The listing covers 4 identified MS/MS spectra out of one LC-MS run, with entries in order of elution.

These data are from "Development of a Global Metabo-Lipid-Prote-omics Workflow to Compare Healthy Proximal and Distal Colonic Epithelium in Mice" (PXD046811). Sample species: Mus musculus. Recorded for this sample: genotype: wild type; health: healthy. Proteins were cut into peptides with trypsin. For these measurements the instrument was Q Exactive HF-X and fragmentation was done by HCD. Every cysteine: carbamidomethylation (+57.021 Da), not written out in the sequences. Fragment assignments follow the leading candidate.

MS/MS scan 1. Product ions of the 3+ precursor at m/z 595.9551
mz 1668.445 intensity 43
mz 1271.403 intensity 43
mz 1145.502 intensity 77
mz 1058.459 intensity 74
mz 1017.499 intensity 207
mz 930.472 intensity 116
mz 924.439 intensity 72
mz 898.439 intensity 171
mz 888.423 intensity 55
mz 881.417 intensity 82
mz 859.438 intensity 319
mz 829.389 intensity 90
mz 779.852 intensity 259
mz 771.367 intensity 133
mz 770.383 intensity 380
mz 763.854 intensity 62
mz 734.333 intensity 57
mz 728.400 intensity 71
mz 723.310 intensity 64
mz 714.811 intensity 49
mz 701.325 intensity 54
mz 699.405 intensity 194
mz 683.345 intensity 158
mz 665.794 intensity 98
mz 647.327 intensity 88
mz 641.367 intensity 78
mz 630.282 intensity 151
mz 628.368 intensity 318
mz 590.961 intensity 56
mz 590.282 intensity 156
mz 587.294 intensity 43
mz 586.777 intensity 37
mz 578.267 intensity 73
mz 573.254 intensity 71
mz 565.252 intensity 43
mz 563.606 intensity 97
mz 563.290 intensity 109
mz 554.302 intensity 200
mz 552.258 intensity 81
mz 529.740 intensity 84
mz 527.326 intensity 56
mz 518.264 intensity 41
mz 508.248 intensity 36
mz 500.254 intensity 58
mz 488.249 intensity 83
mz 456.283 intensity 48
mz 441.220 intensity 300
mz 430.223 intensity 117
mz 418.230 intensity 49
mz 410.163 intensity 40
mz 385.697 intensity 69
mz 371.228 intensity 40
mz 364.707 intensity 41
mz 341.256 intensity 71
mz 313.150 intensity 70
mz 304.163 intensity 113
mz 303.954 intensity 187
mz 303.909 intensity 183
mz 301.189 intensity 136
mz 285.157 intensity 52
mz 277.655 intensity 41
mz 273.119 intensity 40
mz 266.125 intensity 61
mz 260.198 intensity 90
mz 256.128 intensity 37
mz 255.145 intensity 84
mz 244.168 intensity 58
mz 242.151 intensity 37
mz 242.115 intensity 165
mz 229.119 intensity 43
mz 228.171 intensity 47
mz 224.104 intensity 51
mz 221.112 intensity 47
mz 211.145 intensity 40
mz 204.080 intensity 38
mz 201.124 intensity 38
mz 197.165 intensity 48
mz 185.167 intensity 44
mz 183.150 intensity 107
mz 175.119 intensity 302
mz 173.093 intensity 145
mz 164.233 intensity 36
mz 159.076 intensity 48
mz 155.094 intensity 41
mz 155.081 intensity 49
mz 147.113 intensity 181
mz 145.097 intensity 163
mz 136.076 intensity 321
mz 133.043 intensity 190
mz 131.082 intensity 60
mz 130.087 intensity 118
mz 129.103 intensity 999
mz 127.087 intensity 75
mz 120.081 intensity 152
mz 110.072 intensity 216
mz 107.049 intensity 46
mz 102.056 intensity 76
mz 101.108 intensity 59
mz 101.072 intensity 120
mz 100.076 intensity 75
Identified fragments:
| m/z | ion |
|---|---|
| 175.119 | y1 +R |
| 304.163 | y2 +E |
| 441.220 | y3 +H |
| 221.112 | y3++ |
| 554.302 | y4 +L |
| 277.655 | y4++ |
| 683.345 | y5 +E |
| 770.383 | y6 +S |
| 385.697 | y6++ |
| 898.439 | y7 +Q |
| 1058.459 | y8 +C |
| 529.740 | y8++ |
| 1145.502 | y9 +S |
| 573.254 | y9++ |
| 630.282 | y10++ +N |
| 665.794 | y11++ +A |
| 723.310 | y12++ +D |
| 779.852 | y13++ +L |
| 829.389 | y14++ +V |
| 228.171 | b2 +KV |
| 341.256 | b3 +L |
| 456.283 | b4 +D |
| 527.326 | b5 +A |
| 641.367 | b6 +N |
| 728.400 | b7 +S |
| 364.707 | b7++ |
| 888.423 | b8 +C |
| 552.258 | b10++ +QS |
| 881.417 | y7-NH3 |
| 211.145 | b2-NH3 |
| 101.108 | a1 |
| 590.282 | p-NH3+++ |
| 273.119 | int ANS |
| 101.072 | Q immonium |
| 102.056 | E immonium |
| 110.072 | H immonium |
| 133.043 | C(cam) immonium |
ID: KVLDANSCQSELHER
Confidence: 0.99
Next best: none

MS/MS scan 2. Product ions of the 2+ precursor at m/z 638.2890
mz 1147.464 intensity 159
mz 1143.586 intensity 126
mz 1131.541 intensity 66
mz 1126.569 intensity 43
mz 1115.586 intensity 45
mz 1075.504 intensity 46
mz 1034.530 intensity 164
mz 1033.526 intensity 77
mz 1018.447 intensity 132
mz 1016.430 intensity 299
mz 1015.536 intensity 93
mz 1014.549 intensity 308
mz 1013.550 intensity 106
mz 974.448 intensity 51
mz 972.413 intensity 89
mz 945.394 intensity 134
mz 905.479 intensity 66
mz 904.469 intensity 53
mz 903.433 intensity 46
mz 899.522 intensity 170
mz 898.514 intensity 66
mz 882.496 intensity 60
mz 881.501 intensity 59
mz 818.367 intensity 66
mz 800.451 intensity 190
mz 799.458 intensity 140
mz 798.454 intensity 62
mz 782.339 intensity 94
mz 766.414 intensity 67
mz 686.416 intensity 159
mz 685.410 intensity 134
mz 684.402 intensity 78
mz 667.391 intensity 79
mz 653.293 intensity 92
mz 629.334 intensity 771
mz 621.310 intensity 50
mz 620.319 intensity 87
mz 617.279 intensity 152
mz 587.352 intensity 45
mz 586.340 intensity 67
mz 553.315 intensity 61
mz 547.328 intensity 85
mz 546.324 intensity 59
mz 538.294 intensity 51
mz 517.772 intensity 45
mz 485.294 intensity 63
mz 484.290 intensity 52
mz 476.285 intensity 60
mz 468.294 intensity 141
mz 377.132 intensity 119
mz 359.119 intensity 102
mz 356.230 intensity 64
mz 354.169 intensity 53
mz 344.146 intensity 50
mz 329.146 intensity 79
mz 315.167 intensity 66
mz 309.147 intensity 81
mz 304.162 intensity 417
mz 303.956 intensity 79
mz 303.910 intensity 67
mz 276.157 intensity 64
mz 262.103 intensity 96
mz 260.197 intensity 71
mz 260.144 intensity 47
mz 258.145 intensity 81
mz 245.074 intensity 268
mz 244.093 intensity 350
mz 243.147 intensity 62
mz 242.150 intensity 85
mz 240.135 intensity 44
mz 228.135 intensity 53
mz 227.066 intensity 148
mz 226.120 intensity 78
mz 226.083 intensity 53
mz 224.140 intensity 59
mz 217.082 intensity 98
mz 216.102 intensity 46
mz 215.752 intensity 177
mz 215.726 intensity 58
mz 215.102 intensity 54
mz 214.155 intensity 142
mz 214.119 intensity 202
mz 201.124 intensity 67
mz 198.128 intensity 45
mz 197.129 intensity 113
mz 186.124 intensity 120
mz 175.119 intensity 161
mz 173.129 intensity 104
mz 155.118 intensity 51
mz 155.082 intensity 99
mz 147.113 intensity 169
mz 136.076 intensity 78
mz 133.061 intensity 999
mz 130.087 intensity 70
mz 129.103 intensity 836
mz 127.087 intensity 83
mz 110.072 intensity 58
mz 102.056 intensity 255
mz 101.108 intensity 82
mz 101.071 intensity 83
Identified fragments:
| m/z | ion |
|---|---|
| 175.119 | y1 +R |
| 304.162 | y2 +E |
| 653.293 | y5 +YAD |
| 782.339 | y6 +E |
| 945.394 | y7 +Y |
| 1016.430 | y8 +A |
| 1147.464 | y9 +M |
| 260.144 | b2 +KM |
| 972.413 | b8 |
| 101.108 | a1 |
| 102.056 | E immonium |
| 136.076 | Y immonium |
ID: KMAYEYADER
Confidence: 0.90
Next best: none

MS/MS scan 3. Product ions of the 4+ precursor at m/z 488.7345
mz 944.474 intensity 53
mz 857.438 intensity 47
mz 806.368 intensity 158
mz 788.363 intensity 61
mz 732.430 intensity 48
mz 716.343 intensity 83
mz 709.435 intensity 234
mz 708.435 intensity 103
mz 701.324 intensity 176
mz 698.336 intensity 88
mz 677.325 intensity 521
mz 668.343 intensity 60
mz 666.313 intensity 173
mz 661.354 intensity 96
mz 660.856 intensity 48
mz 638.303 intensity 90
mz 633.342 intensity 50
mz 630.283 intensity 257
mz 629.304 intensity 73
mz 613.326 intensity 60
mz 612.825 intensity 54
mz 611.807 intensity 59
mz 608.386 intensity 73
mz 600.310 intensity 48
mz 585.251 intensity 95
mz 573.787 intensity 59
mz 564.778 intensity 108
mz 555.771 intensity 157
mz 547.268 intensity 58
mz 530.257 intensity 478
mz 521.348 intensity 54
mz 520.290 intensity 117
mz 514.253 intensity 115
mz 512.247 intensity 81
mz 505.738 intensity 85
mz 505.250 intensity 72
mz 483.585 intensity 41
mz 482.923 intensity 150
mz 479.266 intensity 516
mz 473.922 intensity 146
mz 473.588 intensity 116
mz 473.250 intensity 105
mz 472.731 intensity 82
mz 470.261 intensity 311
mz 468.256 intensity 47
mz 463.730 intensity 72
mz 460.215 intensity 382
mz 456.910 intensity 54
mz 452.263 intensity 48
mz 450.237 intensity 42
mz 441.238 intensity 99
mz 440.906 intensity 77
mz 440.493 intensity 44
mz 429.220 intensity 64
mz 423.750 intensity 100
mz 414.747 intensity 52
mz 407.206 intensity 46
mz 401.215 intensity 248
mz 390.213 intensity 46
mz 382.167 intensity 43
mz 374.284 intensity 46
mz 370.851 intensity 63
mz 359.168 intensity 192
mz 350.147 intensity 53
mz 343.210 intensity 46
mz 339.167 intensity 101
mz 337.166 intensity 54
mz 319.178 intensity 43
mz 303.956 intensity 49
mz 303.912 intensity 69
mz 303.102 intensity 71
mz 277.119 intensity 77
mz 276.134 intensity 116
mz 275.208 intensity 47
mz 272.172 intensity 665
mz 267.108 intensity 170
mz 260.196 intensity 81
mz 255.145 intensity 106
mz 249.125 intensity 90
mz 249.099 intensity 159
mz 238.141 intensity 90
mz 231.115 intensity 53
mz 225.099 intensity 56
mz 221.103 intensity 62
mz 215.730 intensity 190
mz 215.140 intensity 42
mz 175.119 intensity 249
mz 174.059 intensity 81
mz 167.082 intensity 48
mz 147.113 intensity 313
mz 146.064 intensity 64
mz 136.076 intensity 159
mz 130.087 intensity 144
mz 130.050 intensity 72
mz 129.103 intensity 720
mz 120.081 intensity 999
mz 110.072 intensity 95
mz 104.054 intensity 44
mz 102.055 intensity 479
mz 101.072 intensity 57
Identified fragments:
| m/z | ion |
|---|---|
| 175.119 | y1 +R |
| 272.172 | y2 +P |
| 401.215 | y3 +E |
| 530.257 | y4 +E |
| 677.325 | y5 +F |
| 339.167 | y5++ |
| 806.368 | y6 +E |
| 452.263 | b4 |
| 319.178 | b6++ +QG |
| 429.220 | b8++ +YG |
| 472.731 | b9++ +S |
| 573.787 | b11++ +TT |
| 638.303 | b12++ +E |
| 255.145 | y2-NH3 |
| 512.247 | y4-H2O |
| 788.363 | y6-H2O |
| 463.730 | b9-H2O++ |
| 514.253 | b10-H2O++ |
| 564.778 | b11-H2O++ |
| 629.304 | b12-H2O++ |
| 101.072 | Q immonium |
| 102.055 | E immonium |
| 110.072 | H immonium |
| 120.081 | F immonium |
| 136.076 | Y immonium |
ID: KVSHQGYGSTTEFEEPR
Confidence: 0.99
Next best: none

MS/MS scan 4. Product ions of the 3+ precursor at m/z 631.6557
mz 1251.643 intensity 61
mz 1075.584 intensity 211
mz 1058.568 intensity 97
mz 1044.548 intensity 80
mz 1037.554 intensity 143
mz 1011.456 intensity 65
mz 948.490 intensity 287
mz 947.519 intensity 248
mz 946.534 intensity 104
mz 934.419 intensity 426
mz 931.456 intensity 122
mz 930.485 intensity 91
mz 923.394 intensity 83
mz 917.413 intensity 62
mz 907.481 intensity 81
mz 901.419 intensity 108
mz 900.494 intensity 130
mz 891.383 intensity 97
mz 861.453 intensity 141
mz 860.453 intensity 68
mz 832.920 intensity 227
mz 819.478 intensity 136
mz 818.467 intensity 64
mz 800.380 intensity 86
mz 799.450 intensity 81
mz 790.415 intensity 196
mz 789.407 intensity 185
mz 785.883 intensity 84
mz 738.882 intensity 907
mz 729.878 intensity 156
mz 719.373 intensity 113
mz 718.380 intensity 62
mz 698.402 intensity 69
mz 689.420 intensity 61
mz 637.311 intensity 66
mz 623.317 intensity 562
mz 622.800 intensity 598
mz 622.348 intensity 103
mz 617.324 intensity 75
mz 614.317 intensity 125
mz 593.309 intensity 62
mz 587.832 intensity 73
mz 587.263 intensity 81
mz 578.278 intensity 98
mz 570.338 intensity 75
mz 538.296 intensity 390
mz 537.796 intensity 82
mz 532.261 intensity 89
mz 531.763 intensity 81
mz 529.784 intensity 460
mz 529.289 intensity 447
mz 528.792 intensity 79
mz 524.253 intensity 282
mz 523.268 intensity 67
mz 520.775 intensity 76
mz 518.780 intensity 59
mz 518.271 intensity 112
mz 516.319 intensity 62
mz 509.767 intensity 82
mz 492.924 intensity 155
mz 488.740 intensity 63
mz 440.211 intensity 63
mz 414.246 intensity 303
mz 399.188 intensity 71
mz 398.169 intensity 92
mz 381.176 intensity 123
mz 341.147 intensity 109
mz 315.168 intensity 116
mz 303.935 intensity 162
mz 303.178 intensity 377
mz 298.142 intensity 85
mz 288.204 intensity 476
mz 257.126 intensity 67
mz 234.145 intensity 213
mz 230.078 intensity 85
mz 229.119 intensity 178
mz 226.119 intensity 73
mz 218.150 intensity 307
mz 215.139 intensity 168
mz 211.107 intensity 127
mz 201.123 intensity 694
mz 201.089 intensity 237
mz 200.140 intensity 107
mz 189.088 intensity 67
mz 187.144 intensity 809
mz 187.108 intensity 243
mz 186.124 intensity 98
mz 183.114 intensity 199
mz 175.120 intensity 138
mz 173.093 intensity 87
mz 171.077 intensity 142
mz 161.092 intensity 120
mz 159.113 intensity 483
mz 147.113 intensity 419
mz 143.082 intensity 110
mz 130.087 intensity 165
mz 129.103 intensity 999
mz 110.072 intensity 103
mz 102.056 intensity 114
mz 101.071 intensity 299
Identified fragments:
| m/z | ion |
|---|---|
| 175.120 | y1 +R |
| 414.246 | y4 +PAA |
| 570.338 | y6 +GV |
| 698.402 | y7 +Q |
| 799.450 | y8 +T |
| 900.494 | y9 +T |
| 1037.554 | y10 +H |
| 1251.643 | y12 +DV |
| 738.882 | y14++ +PQ |
| 789.407 | y15++ +T |
| 832.920 | y16++ +S |
| 229.119 | b2 +EV |
| 617.324 | y12-H2O++ |
| 729.878 | y14-H2O++ |
| 211.107 | b2-H2O |
| 298.142 | b3-H2O |
| 399.188 | b4-H2O |
| 102.056 | a1 |
| 201.123 | a2 |
| 341.147 | int PQD |
| 101.071 | Q immonium |
| 110.072 | H immonium |
ID: EVSTPQDVHTTQGVPAAR
Confidence: 0.99
Next best: none